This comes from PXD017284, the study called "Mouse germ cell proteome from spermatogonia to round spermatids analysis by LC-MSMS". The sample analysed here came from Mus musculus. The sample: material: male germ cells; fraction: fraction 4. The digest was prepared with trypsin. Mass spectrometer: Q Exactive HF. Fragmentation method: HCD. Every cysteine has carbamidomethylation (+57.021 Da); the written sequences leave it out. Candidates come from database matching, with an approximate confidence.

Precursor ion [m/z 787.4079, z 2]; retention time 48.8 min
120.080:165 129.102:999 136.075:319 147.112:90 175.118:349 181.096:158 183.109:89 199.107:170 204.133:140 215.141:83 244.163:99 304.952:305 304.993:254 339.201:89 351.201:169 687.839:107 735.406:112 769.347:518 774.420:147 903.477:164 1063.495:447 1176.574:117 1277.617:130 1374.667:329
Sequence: KAPTICEQNMLLR
How sure: 99%
Modifications: only the fixed ones; Molecular formula: C66H116N20O20S2; Precursor error: -6.6 ppm; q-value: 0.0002; From protein: Testis-expressed protein 11 (Tex11, Q14AT2); Precursor neutral mass: 1572.801 Da; Order not shown by the fragments: K1-A2, Q8-L12
Peak annotations:
1063.495 y_8
175.118 y_1
1374.667 y_11
903.477 y_7
774.420 y_6
1277.617 y_10
1176.574 y_9
687.839 y_11²⁺
183.109 b_2-NH3